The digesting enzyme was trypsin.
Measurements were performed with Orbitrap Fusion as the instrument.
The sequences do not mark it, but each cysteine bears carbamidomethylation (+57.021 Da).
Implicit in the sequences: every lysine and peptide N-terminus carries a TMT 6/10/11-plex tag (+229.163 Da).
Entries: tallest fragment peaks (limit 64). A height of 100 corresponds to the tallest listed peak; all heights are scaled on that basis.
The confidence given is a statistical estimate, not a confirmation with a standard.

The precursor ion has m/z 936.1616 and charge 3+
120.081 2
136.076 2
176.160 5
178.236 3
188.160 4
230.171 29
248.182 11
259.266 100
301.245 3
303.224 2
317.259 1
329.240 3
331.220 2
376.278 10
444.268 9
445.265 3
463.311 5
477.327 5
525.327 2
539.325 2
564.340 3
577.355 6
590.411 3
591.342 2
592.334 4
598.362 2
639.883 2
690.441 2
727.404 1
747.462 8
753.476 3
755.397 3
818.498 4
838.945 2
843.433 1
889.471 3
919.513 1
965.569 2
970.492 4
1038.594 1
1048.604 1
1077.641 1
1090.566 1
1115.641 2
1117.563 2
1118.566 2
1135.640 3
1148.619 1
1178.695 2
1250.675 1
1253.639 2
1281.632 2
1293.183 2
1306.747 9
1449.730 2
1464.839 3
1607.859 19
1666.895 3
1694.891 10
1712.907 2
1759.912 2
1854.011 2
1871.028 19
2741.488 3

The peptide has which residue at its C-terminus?
Lysine, K.

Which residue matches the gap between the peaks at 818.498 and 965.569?
Between the peaks lies a gap of 147.071, matching phenylalanine (F), for which the residue mass is 147.068.

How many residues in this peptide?
Residues: 18.

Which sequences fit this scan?
* VDFKETQWDSM(+15.99)FAGLNSK | 0.99

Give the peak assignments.
mz,ion
120.08,immonium F
230.17,tag ion
301.25,a1
329.24,b1
376.28,y1
444.27,b2
463.31,y2
539.33,b5++
577.36,y3
591.34,b3
690.44,y4
747.46,y5
818.50,y6
838.95,b10-H2O++
965.57,y7
1048.60,y8-CH4SO
1077.64,b5
1135.64,y9-CH4SO
1178.70,b6
1250.68,y10-CH4SO
1306.75,b7
1607.86,b9
1666.90,a10
1694.89,b10
Apparently also in the isolation window: TNFYSQFYLTK, charge 2, m/z 935.51; its peaks: b2 445.27, y2 477.33, y3 590.41, b3 592.33, y4 753.48, b4 755.40, b6 970.49, y7 1115.64, b7 1117.56